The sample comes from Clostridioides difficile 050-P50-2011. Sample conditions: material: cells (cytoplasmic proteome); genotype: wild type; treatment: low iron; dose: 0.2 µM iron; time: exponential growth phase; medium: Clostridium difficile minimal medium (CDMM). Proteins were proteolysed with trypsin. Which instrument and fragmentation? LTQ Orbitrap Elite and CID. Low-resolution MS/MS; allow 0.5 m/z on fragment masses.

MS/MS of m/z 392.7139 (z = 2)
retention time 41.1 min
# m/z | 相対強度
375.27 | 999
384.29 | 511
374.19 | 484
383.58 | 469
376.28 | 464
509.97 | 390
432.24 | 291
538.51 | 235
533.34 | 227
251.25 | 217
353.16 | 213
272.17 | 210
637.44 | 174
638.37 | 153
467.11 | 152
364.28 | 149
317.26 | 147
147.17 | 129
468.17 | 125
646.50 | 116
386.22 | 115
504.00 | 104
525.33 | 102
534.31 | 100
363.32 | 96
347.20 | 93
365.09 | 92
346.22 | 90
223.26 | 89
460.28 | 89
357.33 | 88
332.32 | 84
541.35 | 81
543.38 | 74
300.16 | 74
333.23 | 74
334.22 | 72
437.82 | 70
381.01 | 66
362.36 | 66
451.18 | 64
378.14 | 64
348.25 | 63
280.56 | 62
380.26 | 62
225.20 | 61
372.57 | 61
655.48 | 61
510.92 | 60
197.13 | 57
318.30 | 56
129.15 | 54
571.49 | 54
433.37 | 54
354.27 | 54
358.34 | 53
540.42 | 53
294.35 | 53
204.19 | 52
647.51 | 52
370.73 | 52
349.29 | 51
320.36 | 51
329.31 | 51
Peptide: (pyro)-QLQDGLK (confidence 0.65) or (pyro)-QIQDGIK (confidence 0.30)
What each peak is (top candidate): y1 (147.17) | y3 (317.26) | y4 (432.24) | b2 (225.20) | b3 (353.16) | b5 (525.33) | y1-18 (129.15) | y5-17 (543.38) | y6-18 (655.48) | b4-17 (451.18) | a2 (197.13) | prec-18^2+ (383.58) | b3 iso1 (354.27) | y4 iso1 (433.37)